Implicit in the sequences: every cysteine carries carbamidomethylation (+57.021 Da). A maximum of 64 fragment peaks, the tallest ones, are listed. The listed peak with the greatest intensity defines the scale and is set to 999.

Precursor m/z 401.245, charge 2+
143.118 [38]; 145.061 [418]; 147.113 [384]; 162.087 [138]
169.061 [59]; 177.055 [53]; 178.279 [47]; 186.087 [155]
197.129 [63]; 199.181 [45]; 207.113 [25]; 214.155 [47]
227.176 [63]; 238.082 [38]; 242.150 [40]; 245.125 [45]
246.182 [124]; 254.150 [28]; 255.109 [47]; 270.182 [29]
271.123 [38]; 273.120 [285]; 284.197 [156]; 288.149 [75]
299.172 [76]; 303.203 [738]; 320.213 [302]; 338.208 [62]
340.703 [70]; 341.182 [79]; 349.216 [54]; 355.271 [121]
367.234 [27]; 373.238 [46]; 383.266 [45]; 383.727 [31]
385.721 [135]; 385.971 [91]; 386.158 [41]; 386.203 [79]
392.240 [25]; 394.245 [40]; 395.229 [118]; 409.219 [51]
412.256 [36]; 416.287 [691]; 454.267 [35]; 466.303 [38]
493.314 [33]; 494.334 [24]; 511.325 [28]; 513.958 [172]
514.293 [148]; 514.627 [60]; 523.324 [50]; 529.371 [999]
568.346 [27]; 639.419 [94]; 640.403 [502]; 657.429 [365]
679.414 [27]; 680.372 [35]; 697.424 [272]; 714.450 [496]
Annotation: 145.061 = b2, 147.113 = y1, 186.087 = int GQ, 199.181 = int LL-CO, 214.155 = int QL-CO, 227.176 = int LL, 242.150 = int QL, 245.125 = a3, 246.182 = y2, 255.109 = b3-H2O, 270.182 = int LGV, 273.120 = b3, 284.197 = int LLG, 299.172 = int GQL, 303.203 = y3, 349.216 = y7-NH3^2+, 383.266 = int LLGV, 386.203 = b4, 392.240 = parent-H2O^2+, 412.256 = int GQLL, 416.287 = y4, 529.371 = y5, 640.403 = y6-NH3, 657.429 = y6, 697.424 = y7-NH3, 714.450 = y7
Suggested sequence: SGQLLGVK, firm, 99%
PTMs: none | Chemical formula: C35H64N10O11 | Calculated mass: 800.4756 Da | Intensity explained: 71% | Measured neutral mass: 800.475 Da | Order not shown by the fragments: none

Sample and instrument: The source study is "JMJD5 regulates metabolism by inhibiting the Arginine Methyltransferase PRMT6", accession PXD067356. Species listed for the study: Homo sapiens and Mus musculus. The study asks how the dioxygenase JMJD5 acts on its targets and identifies arginine hydroxylation of ISY1, which then inhibits PRMT6. These runs analyse ISY1 in the presence of wild-type or catalytically dead JMJD5, in triplicate, presumably to detect the JMJD5-dependent hydroxylation. Conditions of this sample: genotype: JMJD5 catalytically dead mutant. The sample was digested using trypsin. Mass spectrometer Orbitrap Fusion Lumos, fragmentation HCD.